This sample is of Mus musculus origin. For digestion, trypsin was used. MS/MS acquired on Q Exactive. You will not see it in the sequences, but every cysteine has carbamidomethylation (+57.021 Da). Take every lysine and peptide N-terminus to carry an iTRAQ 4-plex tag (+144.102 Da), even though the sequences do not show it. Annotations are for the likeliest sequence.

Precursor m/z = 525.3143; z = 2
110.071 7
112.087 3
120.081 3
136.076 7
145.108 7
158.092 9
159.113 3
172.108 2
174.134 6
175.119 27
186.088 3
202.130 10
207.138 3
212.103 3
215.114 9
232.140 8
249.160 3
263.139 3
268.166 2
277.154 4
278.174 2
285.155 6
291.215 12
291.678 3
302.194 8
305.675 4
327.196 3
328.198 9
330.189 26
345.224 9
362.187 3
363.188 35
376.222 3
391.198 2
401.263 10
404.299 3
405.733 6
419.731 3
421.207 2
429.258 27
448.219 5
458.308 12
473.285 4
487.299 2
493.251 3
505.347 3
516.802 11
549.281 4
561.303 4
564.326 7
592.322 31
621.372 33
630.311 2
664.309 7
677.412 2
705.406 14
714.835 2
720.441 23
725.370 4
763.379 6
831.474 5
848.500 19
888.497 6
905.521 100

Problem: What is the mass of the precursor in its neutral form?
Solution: 1048.614 Da = 2 × (m/z − 1.00728).

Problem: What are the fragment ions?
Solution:
m/z 175.119: y1
m/z 232.140: y2
m/z 345.224: y3
m/z 458.308: y4
m/z 621.372: y5
m/z 720.441: y6
m/z 848.500: y7
m/z 202.130: b1
m/z 330.189: b2
m/z 429.258: b3
m/z 592.322: b4
m/z 705.406: b5
m/z 158.092: y1-NH3
m/z 215.114: y2-NH3
m/z 328.198: y3-NH3
m/z 831.474: y7-NH3
m/z 174.134: a1
m/z 302.194: a2
m/z 401.263: a3
m/z 564.326: a4
m/z 677.412: a5
m/z 516.802: precursor-NH3++
m/z 249.160: int YI-CO
m/z 263.139: int VY
m/z 277.154: int YI
m/z 376.222: int VYI
m/z 391.198: int QVY
m/z 112.087: R-NH3 immonium
m/z 136.076: Y immonium
m/z 145.108: tag ion

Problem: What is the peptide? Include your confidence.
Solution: GQVYILGR, probability 99%